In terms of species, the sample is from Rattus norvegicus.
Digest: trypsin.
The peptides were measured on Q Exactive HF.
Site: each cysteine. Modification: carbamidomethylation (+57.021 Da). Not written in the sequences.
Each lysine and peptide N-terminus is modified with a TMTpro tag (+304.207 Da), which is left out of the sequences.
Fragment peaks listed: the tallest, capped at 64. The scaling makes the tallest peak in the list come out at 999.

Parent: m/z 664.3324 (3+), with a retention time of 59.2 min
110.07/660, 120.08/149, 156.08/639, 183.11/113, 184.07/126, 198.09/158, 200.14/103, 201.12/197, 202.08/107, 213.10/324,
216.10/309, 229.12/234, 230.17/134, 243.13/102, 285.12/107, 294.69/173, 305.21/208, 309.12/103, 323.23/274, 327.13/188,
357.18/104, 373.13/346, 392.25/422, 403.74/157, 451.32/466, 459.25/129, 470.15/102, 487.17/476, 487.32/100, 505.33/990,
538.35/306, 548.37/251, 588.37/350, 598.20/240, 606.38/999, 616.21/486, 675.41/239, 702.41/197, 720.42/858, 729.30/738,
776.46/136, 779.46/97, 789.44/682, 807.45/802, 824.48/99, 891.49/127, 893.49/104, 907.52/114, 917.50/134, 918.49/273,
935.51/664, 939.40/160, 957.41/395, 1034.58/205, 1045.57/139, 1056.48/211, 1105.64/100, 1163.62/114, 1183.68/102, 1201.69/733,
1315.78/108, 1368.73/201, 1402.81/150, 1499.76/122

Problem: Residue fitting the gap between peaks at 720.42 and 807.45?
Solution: Observed 87.03, residue mass 87.03, matched to serine (S).

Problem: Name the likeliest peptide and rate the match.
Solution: SITNSQVEVLENCGH
How sure: 0.99

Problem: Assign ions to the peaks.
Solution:
y1 +H: 156.08
y2 +G: 213.10
y3 +C: 373.13
y4 +N: 487.17
y5 +E: 616.21
y6 +L: 729.30
y8 +EV: 957.41
y9 +V: 1056.48
b1 +S: 392.25
b2 +I: 505.33
b3 +T: 606.38
b4 +N: 720.42
b5 +S: 807.45
b6 +Q: 935.51
b7 +V: 1034.58
b8 +E: 1163.62
y4-17: 470.15
y5-18: 598.20
y8-18: 939.40
b2-18: 487.32
b3-18: 588.37
b4-18: 702.41
b5-18: 789.44
b6-18: 917.50
b6-17: 918.49
a5: 779.46
a6: 907.52
int NS-18: 184.07
int TN-18: 198.09
int VE-28: 201.12
int NS: 202.08
int TN: 216.10
int VE: 229.12
int LE: 243.13
int QVE: 357.18
H immonium: 110.07
intact tag: 305.21

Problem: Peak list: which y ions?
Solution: y1, y2, y3, y4, y5, y6, y8 and y9.

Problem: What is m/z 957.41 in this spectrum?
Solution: m/z 957.41 = y8; the last 8 residues (EVLENCGH), charge 1+.

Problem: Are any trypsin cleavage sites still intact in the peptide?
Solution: No.

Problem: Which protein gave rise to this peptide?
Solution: Monoacylglycerol lipase ABHD6 (Abhd6, Q5XI64), residues 292 to 306.